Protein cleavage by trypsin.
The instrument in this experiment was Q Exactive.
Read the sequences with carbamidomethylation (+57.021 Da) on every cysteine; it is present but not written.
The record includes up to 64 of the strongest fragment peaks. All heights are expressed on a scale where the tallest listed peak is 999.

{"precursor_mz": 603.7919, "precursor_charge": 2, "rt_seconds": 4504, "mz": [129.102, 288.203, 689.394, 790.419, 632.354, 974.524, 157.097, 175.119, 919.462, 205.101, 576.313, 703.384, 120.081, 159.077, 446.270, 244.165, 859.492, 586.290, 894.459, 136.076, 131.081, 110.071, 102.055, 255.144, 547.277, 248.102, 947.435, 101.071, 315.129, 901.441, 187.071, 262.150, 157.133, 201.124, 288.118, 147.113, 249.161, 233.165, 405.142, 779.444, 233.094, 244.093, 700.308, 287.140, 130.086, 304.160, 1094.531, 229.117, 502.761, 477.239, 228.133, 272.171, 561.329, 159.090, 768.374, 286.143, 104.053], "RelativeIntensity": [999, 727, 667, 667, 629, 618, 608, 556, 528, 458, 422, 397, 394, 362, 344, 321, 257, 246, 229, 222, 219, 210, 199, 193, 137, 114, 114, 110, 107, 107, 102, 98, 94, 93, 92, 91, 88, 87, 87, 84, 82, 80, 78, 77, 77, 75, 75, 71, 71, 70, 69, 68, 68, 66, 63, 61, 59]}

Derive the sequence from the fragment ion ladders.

The precursor appears at m/z 603.7919 with charge 2+; its neutral mass is 1205.569 Da.

Take water plus a proton (19.018) as the start and read the y series from the C-terminus:
y1 175.119: +156.101 = R
y2 262.150: +87.031 = S
y4 446.270: +184.120 = a gap consistent with A + L/I
y5 632.354: +186.084 = W
y6 703.384: +71.030 = A
y7 790.419: +87.035 = S
y8 919.462: +129.043 = E
MH+ - last y ion: 287.11 = a gap consistent with T + W

With a proton (1.007) as the starting point, the b ladder from the N-terminus reads:
b2 159.077: +158.070 = a gap consistent with A + S, or G + T
b3 288.118: +129.041 = E

Sequence with mass gaps: [158.070]EESAW[184.120]SR.

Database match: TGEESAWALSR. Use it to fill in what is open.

158.070 = TG (calculated 158.069)
184.120 = AL (calculated 184.121)
The peptide's calculated mass is 1205.568 Da.

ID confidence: 99%
Interpreted peaks:
y_7 790.42
y_5 632.35
y_1 175.12
y_8 919.46
y_6 703.38
b_2 159.08
y_4 446.27
a_2 131.08
imm E 102.06
y_8-H2O 901.44
y_2 262.15
b_3 288.12
imm W 159.09